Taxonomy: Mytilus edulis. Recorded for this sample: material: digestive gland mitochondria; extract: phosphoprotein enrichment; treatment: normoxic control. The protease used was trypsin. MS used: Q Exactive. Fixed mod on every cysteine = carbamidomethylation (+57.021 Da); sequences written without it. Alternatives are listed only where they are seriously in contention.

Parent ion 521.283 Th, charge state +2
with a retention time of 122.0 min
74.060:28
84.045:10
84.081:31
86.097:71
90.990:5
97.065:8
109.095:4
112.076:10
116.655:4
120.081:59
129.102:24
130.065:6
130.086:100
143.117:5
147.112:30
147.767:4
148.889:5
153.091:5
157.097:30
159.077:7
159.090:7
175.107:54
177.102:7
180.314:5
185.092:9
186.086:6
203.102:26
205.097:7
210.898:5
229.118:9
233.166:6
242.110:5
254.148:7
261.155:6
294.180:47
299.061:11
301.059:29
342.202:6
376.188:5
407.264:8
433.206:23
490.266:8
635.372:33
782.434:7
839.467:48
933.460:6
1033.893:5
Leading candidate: TTGFLDIFK [0.99]
Modifications: none
Elemental formula: C50H76N10O14
Share of listed intensity explained: 77%
Measured neutral mass: 1040.551 Da
Stretches of unproven order: L5-D6
Identified fragments: y1 (147.112) | y2 (294.180) | y3 (407.264) | y5 (635.372) | y6 (782.434) | y7 (839.467) | b2 (203.102) | y1-H2O (129.102) | y1-NH3 (130.086) | b2-H2O (185.092) | b3-H2O (242.110) | a1 (74.060) | a2 (175.107) | int(TG) (159.077) | int(GF-CO) (177.102) | int(GF) (205.097) | int(LD) (229.118) | int(LDI) (342.202) | int(FLD) (376.188) | int(GFLD) (433.206) | imm(K-NH3) (84.081) | imm(L/I) (86.097) | imm(F) (120.081)